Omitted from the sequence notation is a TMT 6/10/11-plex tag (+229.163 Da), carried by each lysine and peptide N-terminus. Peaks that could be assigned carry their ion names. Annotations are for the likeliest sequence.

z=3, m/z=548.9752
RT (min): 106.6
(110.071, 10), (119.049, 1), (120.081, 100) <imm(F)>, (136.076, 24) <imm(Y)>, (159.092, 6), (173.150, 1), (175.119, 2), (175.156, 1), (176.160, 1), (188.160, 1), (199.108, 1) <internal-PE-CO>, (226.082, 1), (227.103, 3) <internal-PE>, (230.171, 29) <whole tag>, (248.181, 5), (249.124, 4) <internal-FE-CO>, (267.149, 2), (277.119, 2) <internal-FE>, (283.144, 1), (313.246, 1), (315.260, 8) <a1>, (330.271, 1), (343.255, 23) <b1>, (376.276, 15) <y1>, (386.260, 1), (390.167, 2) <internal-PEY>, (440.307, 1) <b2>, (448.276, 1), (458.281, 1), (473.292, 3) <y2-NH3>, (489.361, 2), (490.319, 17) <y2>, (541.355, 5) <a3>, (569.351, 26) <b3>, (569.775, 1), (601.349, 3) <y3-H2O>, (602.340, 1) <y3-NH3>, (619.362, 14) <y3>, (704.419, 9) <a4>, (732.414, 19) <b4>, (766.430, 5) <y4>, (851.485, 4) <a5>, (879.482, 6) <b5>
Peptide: LPEYFFENK, probability 99%
Elemental formula: C74[13C]8H119N13[15N]2O20
Precursor error: +4.4 ppm
Explained intensity: 88%
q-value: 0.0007
Protein: Fanconi anemia group D2 protein (FANCD2, Q9BXW9)
Taxon: Homo sapiens
Order not shown by the fragments: none

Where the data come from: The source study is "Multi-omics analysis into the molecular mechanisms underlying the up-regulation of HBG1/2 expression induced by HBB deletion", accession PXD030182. Sample from Homo sapiens. Sample details: strain: HUDEP2; material: cells; mixed conditions: wild type and HBB knockout. Peptides were produced with trypsin as the protease. Spectra were recorded on LTQ Orbitrap using HCD fragmentation.